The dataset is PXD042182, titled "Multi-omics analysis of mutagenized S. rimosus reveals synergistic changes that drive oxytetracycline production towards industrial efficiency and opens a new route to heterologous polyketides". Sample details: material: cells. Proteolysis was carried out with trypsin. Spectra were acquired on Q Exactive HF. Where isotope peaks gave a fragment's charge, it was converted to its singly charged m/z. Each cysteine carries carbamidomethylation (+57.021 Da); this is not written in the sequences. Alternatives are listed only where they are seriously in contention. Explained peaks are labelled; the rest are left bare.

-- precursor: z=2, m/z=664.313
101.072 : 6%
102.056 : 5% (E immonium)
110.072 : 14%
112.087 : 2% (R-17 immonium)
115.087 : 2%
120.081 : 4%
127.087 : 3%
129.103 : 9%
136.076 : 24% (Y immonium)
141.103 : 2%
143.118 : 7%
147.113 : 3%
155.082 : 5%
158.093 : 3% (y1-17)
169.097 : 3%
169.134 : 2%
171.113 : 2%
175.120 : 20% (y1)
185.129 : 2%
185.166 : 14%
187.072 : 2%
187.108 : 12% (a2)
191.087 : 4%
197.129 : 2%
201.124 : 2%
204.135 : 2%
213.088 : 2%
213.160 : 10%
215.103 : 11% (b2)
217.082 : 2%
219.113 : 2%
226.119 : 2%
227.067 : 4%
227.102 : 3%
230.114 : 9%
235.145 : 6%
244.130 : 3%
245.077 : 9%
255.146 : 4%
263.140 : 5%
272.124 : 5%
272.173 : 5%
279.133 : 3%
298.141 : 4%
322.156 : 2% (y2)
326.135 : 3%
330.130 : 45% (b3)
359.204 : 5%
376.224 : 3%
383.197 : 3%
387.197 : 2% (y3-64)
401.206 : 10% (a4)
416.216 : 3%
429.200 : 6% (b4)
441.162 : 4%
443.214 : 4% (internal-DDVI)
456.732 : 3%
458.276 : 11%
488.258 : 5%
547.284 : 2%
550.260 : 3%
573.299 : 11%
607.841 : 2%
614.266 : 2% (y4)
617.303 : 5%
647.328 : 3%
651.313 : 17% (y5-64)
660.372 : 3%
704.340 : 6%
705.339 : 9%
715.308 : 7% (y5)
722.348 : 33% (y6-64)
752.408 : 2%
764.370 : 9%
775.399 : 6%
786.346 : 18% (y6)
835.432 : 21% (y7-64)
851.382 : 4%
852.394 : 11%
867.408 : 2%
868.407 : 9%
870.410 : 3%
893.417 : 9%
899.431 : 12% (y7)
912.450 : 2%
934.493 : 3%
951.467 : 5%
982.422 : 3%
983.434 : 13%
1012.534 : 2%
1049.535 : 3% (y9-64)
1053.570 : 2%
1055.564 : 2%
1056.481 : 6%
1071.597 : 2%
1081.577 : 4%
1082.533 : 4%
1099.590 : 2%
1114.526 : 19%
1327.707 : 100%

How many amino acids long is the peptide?
11 residues long.

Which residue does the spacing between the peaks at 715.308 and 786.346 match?
Gap 71.038: alanine (A), residue mass 71.037.

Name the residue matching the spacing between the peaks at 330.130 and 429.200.
The residue matching the gap of 99.070 is valine (V), residue mass 99.068.

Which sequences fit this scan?
* VDDVIATYEM[Oxidation]R, probability 99%